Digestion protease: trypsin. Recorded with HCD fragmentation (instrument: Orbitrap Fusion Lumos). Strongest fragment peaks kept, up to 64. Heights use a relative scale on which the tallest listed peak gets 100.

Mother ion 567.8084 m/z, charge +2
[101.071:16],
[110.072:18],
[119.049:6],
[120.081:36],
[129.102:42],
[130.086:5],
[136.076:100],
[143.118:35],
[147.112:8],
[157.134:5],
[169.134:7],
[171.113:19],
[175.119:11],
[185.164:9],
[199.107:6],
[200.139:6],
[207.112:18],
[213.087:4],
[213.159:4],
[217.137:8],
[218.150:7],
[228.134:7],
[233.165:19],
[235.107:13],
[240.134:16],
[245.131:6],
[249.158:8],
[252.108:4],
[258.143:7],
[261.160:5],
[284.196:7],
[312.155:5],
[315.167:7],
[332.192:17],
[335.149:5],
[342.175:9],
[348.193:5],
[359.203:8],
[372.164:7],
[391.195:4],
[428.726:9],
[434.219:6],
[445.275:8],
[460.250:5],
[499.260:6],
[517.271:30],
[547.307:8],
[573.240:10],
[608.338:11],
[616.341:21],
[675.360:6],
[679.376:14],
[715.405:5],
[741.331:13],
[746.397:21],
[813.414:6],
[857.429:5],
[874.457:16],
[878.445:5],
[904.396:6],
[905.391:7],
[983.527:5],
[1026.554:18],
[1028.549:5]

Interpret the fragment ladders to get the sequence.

The precursor is at m/z 567.8084, its charge is 2+, and its neutral mass is 1133.602 Da.

The y ladder begins at 19.018 (water plus a proton) and is read from the C-terminus:
y1 175.119: +156.101 = R
y2 335.149: +160.030 = C(+57.02)
y3 434.219: +99.070 = V
y4 547.307: +113.088 = L/I
y5 675.360: +128.053 = Q
y6 746.397: +71.037 = A
y7 874.457: +128.060 = Q
From the final y ion to the whole peptide (MH+): 260.15 = a gap that could be F + L/I

From these steps alone: [gap 260.15]QAQLVC(cam)R. Leu and Ile weigh the same, so both are written L.

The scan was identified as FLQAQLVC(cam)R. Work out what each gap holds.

260.15: FL, 260.152 by calculation
Total: 1133.602 Da calculated, 1133.602 Da from the precursor.

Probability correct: 99%
Fragment ions: 175.119 y(1) | 335.149 y(2) | 434.219 y(3) | 547.307 y(4) | 675.360 y(5) | 746.397 y(6) | 874.457 y(7) | 261.160 b(2) | 857.429 y(7)-NH3 | 233.165 a(2) | 101.071 immonium Q | 120.081 immonium F
Probable second peptide in the scan: AVLMEKPDVVVGTPSR (3+), giving 171.113 b(2) | 284.196 b(3) | 359.203 y(3) | 460.250 y(4) | 517.271 y(5) | 616.341 y(6) | 715.405 y(7) | 983.527 b(9) | 1026.554 y(10)